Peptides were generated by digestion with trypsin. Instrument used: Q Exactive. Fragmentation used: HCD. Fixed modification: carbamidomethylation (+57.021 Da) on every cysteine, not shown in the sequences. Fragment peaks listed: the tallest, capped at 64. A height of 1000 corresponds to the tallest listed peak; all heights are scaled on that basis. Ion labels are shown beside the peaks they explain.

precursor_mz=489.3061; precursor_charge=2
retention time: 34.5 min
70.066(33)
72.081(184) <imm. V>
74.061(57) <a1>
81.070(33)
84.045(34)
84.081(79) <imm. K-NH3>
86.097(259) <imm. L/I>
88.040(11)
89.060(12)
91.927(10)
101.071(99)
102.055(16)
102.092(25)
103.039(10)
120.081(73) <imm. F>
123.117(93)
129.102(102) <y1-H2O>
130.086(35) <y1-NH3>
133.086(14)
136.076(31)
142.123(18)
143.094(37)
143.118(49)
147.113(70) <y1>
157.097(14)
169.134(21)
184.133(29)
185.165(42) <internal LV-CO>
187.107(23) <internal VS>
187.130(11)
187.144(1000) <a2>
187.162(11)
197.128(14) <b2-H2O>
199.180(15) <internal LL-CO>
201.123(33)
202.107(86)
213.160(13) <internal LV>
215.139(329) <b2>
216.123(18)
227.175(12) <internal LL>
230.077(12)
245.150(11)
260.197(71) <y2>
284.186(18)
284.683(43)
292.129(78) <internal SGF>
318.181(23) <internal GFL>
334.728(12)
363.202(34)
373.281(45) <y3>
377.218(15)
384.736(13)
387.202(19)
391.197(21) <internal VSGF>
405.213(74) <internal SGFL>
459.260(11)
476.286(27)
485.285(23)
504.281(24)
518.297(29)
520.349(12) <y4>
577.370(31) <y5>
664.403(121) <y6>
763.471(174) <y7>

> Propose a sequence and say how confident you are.
TLVSGFLLK
Confidence: near certain

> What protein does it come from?
ABC-2 type transporter (Cthe_2707, A3DIX7, Acetivibrio thermocellus), residues 182 to 190.

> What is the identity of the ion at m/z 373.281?
Peak m/z 373.281 -> y3: the last 3 residues (LLK), charge 1+.

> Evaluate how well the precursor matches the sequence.
The m/z calculates to 489.3051, so the error is +2.0 ppm.